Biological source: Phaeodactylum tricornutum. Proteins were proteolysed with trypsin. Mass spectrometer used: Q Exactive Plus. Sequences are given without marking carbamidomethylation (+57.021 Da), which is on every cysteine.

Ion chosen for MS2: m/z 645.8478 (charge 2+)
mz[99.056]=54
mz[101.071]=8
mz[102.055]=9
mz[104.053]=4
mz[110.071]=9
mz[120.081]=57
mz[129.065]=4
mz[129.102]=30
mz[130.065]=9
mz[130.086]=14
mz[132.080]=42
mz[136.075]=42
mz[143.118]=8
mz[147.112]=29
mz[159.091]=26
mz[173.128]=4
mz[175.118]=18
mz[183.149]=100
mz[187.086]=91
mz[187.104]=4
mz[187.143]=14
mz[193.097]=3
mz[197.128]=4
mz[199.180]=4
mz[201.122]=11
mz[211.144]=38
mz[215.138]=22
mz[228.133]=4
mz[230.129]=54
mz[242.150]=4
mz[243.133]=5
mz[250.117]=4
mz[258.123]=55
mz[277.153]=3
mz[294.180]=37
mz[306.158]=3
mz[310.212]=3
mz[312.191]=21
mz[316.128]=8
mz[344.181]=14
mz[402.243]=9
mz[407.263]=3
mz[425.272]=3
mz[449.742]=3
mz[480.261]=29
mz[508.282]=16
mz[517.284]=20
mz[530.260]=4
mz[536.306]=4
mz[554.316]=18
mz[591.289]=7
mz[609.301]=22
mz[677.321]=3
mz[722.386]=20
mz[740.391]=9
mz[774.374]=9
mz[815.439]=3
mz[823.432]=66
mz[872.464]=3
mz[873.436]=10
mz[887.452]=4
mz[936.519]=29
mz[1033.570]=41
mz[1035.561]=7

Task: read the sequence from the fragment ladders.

The uncharged mass of the precursor at m/z 645.8478 (2+) is 1289.681 Da.

y ladder, starting at 19.018 for water plus a proton, read from the C-terminus:
y1 147.112: +128.094 = K
y2 294.180: +147.068 = F
y3 480.261: +186.081 = W
y4 609.301: +129.040 = E
y5 722.386: +113.085 = L/I
y6 823.432: +101.046 = T
y7 936.519: +113.087 = L/I
y8 1033.570: +97.051 = P
Between the last y ion and the whole peptide (MH+): 257.12 = a gap (could be A + W, or E + K, or E + Q, in either order)

These singly charged ions give only part of the sequence: [257.12 Da]PLTLEWFK. Read L as L or I.

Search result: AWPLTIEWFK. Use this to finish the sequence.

AW accounts for the 257.12 gap (calc. 257.116).
Peptide mass: 1289.681 Da (calculated).

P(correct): 99%
Identified fragments:
147.112: y(1)
294.180: y(2)
480.261: y(3)
609.301: y(4)
722.386: y(5)
823.432: y(6)
936.519: y(7)
1033.570: y(8)
517.284: y(8)^2
258.123: b(2)
129.102: y(1)-H2O
130.086: y(1)-NH3
277.153: y(2)-NH3
591.289: y(4)-H2O
508.282: y(8)-H2O^2
230.129: a(2)
183.149: int. PL-CO
187.143: int. LT-CO
197.128: int. LT-H2O
211.144: int. PL
215.138: int. LT
243.133: int. IE
312.191: int. PLT
316.128: int. EW
344.181: int. TIE
425.272: int. PLTI
530.260: int. TIEW
554.316: int. PLTIE
740.391: int. PLTIEW
102.055: imm E
120.081: imm F
159.091: imm W